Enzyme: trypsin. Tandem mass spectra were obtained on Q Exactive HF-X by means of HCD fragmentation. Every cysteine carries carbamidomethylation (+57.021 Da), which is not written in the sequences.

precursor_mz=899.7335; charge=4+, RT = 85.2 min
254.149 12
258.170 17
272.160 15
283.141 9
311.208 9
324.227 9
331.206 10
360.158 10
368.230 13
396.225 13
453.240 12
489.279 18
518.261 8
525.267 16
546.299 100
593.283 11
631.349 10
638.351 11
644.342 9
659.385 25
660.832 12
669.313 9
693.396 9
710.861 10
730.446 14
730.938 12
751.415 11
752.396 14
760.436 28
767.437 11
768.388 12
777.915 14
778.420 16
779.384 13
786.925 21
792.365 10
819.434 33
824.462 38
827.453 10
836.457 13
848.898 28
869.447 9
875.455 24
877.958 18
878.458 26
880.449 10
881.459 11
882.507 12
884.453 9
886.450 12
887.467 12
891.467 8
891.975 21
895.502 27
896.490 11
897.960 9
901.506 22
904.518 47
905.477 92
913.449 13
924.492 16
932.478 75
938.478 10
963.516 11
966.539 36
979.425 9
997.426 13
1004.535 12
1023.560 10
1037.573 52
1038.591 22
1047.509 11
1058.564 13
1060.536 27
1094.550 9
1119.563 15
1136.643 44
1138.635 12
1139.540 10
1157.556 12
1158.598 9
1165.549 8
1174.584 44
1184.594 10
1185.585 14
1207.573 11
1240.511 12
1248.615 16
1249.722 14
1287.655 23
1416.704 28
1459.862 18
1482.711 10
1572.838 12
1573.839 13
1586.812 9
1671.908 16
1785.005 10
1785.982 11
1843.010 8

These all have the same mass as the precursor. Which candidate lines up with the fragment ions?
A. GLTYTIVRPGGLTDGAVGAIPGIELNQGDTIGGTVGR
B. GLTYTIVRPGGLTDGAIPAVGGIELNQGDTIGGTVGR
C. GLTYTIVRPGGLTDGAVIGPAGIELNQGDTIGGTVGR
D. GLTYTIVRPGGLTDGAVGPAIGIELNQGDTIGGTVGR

C (GLTYTIVRPGGLTDGAVIGPAGIELNQGDTIGGTVGR). Matches among the b and y ions: 21 for A, 20 for B, 23 for C and 21 for D.

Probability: 99%
Fragment assignments: 254.15 b3-H2O | 272.16 b3 | 283.14 internal GPAG | 331.21 y3 | 489.28 y5 | 518.26 b5-H2O | 546.30 y6 | 631.35 b6-H2O | 644.34 y13++ | 659.39 y7 | 751.42 b15++ | 760.44 y8 | 777.92 b16-H2O++ | 778.42 b16-NH3++ | 786.93 b16++ | 827.45 b17-H2O++ | 836.46 b17++ | 869.45 y18-NH3++ | 875.46 y9 | 877.96 y18++ | 878.46 y18++ isotope | 897.96 y19-NH3++ | 904.52 b8 | 932.48 y10 | 1060.54 y11 | 1157.56 y12-NH3 | 1174.58 y12 | 1184.59 y25++ | 1287.66 y13 | 1416.70 y14 | 1572.84 b16 | 1573.84 b33-H2O++ | 1586.81 y16 | 1671.91 b17 | 1785.01 b18